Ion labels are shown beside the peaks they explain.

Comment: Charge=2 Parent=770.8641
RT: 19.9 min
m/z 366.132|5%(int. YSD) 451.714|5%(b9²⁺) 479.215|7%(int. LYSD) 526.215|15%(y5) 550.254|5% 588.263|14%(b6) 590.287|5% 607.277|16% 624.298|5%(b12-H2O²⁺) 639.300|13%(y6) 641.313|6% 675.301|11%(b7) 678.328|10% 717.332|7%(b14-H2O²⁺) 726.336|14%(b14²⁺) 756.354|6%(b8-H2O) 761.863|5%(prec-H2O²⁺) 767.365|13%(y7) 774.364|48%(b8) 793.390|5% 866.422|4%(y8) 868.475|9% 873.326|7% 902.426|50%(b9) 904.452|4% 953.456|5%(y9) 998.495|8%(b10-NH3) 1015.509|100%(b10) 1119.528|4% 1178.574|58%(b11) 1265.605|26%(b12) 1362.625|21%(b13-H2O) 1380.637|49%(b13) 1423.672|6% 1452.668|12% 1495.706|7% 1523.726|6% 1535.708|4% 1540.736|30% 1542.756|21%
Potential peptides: {"KADDSASVQLYSDAA": "99%"}
Modified residues: none
Calculated mass: 1539.7053 Da
Explained intensity: 76%
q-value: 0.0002
From protein: Uncharacterized protein (AM587_10004340, A0A0W8CW84)
Residues: 149-163
Order not shown by the fragments: K1-A6

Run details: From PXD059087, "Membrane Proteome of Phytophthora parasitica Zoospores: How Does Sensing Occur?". The sample originates from Phytophthora nicotianae. For digestion, trypsin was used. Measured on timsTOF Pro.